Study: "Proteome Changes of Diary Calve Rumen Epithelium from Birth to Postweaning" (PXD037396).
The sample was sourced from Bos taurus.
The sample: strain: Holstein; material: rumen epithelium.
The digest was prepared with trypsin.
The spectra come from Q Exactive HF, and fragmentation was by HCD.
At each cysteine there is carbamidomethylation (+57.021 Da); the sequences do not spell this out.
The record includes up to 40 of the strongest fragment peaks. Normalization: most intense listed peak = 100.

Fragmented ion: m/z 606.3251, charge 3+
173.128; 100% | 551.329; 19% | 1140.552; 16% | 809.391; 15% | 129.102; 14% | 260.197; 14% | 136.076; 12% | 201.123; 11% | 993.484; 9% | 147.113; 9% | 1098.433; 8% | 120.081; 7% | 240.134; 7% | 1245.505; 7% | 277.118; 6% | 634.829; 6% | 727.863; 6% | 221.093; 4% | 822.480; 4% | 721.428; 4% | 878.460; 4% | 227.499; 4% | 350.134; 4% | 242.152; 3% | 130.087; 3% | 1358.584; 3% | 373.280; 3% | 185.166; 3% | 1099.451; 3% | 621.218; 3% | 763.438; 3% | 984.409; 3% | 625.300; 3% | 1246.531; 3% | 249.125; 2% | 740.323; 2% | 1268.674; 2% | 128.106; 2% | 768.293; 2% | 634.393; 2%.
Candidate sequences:
#1 SIYGKKFDDENFILK, probability 99%
Bonds covered: 10 of 14
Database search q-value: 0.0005
Protein: Peptidyl-prolyl cis-trans isomerase E (PPIE, A4FV72)
Residues: 213-227
Precursor neutral mass: 1815.953 Da
Explained peaks:
mz,ion
120.081,immonium F
129.102,y1-H2O
130.087,y1-NH3
136.076,immonium Y
147.113,y1
173.128,a2
201.123,b2
221.093,internal YG
260.197,y2
373.280,y3
634.393,y5
634.829,y10²⁺
763.438,y6
878.460,y7
993.484,y8
1140.552,y9